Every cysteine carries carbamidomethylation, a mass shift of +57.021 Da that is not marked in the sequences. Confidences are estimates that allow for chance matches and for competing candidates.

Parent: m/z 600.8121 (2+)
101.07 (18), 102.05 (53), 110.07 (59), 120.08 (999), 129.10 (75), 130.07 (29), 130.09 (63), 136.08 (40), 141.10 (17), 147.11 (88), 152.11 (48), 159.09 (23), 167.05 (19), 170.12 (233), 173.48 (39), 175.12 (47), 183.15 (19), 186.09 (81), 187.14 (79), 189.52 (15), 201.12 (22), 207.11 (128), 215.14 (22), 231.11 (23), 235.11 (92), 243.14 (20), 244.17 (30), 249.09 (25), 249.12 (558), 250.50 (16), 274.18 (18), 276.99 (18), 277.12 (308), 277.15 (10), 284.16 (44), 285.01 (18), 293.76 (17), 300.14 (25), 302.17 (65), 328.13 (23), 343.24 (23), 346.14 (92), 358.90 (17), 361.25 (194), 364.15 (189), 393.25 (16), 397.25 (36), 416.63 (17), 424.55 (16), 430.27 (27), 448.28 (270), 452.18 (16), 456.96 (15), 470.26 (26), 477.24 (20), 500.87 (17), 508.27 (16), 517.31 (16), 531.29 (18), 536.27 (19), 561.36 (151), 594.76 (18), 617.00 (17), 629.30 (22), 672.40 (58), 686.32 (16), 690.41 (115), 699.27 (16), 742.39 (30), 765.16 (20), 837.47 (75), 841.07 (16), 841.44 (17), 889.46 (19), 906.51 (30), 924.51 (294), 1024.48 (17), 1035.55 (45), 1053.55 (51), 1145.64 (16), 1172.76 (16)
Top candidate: FESFEISK[hydroxyisobutyryl]K
Confidence: 0.90
Elemental formula: C56H85N11O18; Calculated mass: 1199.6074 Da; Matched intensity: 74%; Cleavages seen: 8 of 8; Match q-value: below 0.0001
Annotation: 102.05 imm(E) | 120.08 imm(F) | 129.10 y(1)-18 | 130.09 y(1)-17 | 147.11 y(1) | 201.12 int IS | 207.11 int SF-28 | 215.14 int EI-28 | 235.11 int SF | 243.14 int EI | 249.12 a(2) | 274.18 int SK[hydroxyisobutyryl]-28 | 277.12 b(2) | 284.16 int SK[hydroxyisobutyryl]-18 | 302.17 int SK[hydroxyisobutyryl] | 343.24 y(2)-18 | 346.14 b(3)-18 | 361.25 y(2) | 364.15 b(3) | 430.27 y(3)-18 | 448.28 y(3) | 477.24 int SFEI | 561.36 y(4) | 672.40 y(5)-18 | 690.41 y(5) | 837.47 y(6) | 924.51 y(7) | 1035.55 y(8)-18 | 1053.55 y(8)

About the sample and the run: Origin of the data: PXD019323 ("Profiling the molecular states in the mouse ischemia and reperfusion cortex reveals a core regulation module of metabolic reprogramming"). Material from Mus musculus was analysed. The enzyme used for digestion was trypsin. For these measurements the instrument was Q Exactive Plus and fragmentation was done by HCD.